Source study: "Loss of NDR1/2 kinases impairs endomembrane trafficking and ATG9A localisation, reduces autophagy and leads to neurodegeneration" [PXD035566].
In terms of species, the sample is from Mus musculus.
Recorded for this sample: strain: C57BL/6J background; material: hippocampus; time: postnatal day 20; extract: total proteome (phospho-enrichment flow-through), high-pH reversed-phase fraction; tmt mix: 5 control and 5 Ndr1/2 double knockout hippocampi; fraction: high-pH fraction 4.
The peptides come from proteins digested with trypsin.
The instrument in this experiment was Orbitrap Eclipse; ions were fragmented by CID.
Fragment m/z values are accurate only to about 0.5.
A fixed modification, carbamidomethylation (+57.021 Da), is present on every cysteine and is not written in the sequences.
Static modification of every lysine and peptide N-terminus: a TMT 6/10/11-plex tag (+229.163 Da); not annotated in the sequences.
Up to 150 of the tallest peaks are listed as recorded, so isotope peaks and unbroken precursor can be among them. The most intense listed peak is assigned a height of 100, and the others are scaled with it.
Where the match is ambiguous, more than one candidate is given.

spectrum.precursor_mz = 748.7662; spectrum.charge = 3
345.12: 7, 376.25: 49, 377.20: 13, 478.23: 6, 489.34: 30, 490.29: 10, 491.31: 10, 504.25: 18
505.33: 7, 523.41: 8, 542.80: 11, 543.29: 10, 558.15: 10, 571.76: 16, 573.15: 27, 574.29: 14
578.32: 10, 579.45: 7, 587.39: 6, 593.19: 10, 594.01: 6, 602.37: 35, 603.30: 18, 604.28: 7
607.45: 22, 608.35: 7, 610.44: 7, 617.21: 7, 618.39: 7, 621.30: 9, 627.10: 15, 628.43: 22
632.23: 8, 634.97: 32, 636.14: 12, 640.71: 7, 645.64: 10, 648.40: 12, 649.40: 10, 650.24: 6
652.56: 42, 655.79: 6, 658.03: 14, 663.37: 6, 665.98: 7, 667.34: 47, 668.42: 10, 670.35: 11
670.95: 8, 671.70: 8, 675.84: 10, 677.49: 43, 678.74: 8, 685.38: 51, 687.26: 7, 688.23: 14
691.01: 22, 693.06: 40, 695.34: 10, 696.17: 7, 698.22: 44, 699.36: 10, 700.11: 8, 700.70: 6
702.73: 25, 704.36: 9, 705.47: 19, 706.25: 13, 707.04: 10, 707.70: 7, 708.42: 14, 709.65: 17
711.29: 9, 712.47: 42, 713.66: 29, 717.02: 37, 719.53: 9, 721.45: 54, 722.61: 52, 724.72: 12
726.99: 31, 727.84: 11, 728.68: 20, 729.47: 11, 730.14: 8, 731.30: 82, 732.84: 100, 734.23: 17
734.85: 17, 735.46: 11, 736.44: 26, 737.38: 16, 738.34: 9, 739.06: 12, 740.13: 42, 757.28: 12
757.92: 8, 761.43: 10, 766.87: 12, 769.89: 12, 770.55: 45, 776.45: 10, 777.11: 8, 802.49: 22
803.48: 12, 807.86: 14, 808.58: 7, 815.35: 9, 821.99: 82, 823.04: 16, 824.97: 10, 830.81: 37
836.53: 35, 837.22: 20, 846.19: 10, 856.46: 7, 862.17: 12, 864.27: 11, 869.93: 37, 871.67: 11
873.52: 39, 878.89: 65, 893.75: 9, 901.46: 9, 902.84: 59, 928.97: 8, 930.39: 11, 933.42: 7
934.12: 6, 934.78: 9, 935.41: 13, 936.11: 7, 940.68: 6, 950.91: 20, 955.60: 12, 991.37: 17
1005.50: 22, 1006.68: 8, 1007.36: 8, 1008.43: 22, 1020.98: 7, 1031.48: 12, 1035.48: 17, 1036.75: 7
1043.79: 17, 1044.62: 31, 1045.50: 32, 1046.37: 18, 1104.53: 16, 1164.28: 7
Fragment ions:
376.25 → y1+ +K
489.34 → y2+ +L
602.37 → y3+ +L
731.30 → y4+ +E
802.49 → y5+ +A
930.39 → y6+ +Q
1031.48 → y7+ +T
645.64 → y9++ +EE
836.53 → y12++ +RLL
345.12 → b1+ +D
573.15 → b3+ +IN[+0.9840]
955.60 → b6+ +RLL
542.80 → b7++ +E
607.45 → b8++ +E
658.03 → b9++ +T
821.99 → b12++ +QAE
878.89 → b13++ +L
377.20 → y1+ M+1
490.29 → y2+ M+1
603.30 → y3+ M+1
803.48 → y5+ M+1
Proposed peptide: DIN[+0.9840]RLLEETQAELLK
Confidence in the match: almost certain
Chemical formula: C93[13C]8H172N22[15N]2O32
Calculated monoisotopic mass: 2243.2779 Da
Error: -0.5 ppm
Backbone bonds with an ion: 11 of 14
Protein match: SRC kinase signaling inhibitor 1 (Srcin1, Q9QWI6)
Residues: 996-1010
Taxon: Mus musculus
Order not fixed by the main ion series: I2-N3, R4-L6